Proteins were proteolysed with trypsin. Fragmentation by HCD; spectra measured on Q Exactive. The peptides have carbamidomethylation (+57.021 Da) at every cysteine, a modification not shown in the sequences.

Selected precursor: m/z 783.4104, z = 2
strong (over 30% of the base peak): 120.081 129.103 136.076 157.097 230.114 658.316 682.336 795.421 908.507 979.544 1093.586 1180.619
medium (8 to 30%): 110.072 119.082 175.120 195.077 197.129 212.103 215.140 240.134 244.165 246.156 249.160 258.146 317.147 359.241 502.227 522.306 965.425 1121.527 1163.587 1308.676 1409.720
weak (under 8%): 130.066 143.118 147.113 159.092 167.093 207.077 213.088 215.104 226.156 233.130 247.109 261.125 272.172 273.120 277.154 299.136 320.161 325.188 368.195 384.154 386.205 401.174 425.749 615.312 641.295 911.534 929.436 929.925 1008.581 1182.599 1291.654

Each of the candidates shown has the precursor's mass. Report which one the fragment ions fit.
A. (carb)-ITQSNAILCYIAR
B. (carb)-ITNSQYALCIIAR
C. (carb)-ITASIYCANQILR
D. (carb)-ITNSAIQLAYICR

Option A, (carb)-ITQSNAILCYIAR. A count of matched b and y ions gives 16 for A, 8 for B, 5 for C and 7 for D.

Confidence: 85%
Labelled peaks: 175.120 is y1 +R; 246.156 is y2 +A; 359.241 is y3 +I; 522.306 is y4 +Y; 682.336 is y5 +C; 795.421 is y6 +L; 908.507 is y7 +I; 979.544 is y8 +A; 1093.586 is y9 +N; 1180.619 is y10 +S; 1308.676 is y11 +Q; 1409.720 is y12 +T; 157.097 is b1 +(carb)-I; 258.146 is b2 +T; 386.205 is b3 +Q; 658.316 is b6 +SNA; 1163.587 is y10-NH3; 1291.654 is y11-NH3; 240.134 is b2-H2O; 368.195 is b3-H2O; 641.295 is b6-NH3; 129.103 is a1; 212.103 is int. TQ-H2O; 230.114 is int. TQ; 249.160 is int. YI-CO; 273.120 is int. SNA; 277.154 is int. YI; 299.136 is int. TQS-H2O; 317.147 is int. TQS; 136.076 is imm. Y